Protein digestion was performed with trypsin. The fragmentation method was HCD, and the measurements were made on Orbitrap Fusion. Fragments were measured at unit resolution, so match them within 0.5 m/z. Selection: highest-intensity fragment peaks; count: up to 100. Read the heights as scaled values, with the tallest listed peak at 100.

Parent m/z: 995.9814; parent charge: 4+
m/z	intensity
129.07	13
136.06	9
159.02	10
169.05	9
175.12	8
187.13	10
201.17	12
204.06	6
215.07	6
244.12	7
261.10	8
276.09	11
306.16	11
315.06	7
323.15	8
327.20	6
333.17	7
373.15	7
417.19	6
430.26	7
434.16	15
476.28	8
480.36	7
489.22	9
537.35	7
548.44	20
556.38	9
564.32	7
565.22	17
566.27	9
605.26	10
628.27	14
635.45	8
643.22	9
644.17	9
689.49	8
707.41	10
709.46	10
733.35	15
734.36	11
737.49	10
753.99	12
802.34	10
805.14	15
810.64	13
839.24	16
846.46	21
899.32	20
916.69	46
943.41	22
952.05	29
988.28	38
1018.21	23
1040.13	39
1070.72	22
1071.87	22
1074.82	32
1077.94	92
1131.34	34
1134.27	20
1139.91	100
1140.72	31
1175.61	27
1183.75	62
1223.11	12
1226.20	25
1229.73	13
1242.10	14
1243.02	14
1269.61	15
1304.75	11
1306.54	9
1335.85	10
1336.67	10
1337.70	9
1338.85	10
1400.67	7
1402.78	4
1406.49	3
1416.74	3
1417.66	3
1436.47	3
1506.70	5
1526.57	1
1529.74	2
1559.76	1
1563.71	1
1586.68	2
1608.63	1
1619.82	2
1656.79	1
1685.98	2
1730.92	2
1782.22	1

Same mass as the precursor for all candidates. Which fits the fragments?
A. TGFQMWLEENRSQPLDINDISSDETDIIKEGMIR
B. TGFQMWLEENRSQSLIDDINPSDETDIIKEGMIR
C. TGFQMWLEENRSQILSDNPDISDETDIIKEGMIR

Option C. Totals of matched b and y ions: 23 for A, 25 for B and 28 for C.

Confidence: confident
Assigned peaks: 175.12 (y1); 306.16 (b3); 417.19 (b4-NH3); 434.16 (b4); 476.28 (y4); 480.36 (y8^2); 565.22 (b5); 566.27 (b5 M+1); 605.26 (y5); 733.35 (y6); 753.99 (y13^2); 810.64 (y14^2); 846.46 (y7); 916.69 (y16^2); 1040.13 (y27^3); 1074.82 (y19^2); 1077.94 (y28^3); 1131.34 (y20^2); 1139.91 (y29^3); 1175.61 (y10); 1304.75 (y11); 1402.78 (y12-NH3); 1506.70 (y13); 1619.82 (y14)